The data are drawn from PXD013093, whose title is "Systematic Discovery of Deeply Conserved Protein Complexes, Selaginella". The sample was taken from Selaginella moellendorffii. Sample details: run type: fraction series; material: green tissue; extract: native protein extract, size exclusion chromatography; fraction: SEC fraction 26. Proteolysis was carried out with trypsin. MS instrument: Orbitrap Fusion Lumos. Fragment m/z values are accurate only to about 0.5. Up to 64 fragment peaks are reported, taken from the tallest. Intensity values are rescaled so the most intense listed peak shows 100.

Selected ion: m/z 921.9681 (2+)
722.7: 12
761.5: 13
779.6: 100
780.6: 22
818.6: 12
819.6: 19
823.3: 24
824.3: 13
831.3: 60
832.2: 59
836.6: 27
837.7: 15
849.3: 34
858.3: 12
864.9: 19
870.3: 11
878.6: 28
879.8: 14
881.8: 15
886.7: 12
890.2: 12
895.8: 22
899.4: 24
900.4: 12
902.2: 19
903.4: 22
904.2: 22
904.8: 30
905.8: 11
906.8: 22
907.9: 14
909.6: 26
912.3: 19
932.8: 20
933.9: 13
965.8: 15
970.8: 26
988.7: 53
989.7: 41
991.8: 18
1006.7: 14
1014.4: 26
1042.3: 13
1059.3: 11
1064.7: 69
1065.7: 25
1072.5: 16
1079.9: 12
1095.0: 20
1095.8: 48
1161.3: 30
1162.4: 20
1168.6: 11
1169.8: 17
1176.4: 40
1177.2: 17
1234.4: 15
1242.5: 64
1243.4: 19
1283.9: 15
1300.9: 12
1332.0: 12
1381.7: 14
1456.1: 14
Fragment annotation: y7 at 779.6 | y8 +V at 878.6 | y9 +I at 991.8 | y11 +YE at 1283.9 | y13 +GD at 1456.1 | b10 at 1064.7 | b16++ at 849.3 | y7-H2O at 761.5 | y7 isotope at 780.6 | b10 isotope at 1065.7
Best match: SKGDGDYEIVPGLHIDK
Estimated probability: 98%
Elemental formula: C81H127N21O28; Share of listed intensity explained: 22%; Precursor neutral mass: 1841.922 Da